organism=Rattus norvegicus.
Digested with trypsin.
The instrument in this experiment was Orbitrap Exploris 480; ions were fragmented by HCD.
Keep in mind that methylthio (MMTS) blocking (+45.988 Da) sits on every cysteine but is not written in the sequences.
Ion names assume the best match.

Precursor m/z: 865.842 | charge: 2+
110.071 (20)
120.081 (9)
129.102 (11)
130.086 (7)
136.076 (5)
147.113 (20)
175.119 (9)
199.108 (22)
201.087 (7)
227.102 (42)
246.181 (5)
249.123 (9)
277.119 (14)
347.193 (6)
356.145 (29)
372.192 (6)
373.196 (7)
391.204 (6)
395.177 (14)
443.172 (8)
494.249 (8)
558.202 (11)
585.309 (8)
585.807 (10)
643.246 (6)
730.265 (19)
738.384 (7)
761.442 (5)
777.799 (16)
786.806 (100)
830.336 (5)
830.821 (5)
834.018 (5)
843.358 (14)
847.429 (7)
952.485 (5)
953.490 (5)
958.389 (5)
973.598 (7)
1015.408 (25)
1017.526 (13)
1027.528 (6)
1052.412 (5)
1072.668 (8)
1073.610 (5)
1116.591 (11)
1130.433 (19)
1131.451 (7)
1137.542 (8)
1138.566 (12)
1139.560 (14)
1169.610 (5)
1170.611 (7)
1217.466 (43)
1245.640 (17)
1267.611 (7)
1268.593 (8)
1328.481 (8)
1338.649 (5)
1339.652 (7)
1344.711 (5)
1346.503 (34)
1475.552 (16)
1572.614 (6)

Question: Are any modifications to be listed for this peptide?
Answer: No modifications to list.

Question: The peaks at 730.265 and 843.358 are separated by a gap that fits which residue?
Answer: Observed difference: 113.093. Matching residue: leucine or isoleucine (L/I). Residue mass: 113.084.

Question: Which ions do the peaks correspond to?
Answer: 129.102 = y1-18, 130.086 = y1-17, 147.113 = y1, 199.108 = int PE-28, 227.102 = int PE, 246.181 = y2, 356.145 = int PEE, 395.177 = y3, 494.249 = y4, 558.202 = int PEESD, 643.246 = y5, 730.265 = y6, 777.799 = y14-18(2+), 786.806 = y14(2+), 843.358 = y7, 958.389 = y8, 1015.408 = y9, 1130.433 = y10, 1217.466 = y11, 1328.481 = y12-18, 1346.503 = y12, 1475.552 = y13, 1572.614 = y14

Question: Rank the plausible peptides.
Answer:
  ASPEESDGDLSCVCVK (0.99)